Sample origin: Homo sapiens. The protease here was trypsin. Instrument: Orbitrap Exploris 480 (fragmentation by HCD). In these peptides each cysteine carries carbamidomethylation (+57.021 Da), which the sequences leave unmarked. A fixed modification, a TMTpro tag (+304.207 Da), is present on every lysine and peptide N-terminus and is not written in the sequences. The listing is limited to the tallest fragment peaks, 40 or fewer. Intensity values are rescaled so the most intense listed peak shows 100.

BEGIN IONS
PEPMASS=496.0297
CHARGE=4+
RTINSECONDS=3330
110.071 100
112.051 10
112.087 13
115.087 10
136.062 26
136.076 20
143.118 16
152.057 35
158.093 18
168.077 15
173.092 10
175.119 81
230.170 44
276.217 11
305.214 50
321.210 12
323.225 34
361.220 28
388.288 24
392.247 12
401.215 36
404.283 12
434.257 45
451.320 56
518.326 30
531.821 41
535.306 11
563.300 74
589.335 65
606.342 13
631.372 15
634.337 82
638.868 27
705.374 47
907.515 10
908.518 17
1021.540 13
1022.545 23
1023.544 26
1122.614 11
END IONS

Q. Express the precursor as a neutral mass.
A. Subtract 1.00728 from the m/z and multiply the result by 4: 1980.090 Da.

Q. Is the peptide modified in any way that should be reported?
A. No, none.

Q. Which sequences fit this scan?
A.
  EEAAVDAQQQKR (0.99)

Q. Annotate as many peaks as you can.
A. b3 634.337, y1 175.119, b2 563.300, y7++ 589.335, whole tag 305.214, b4 705.374, b1 434.257, y6++ 531.821, y8++ 638.868, y1-NH3 158.093, a3 606.342, imm R-NH3 112.087, a2 535.306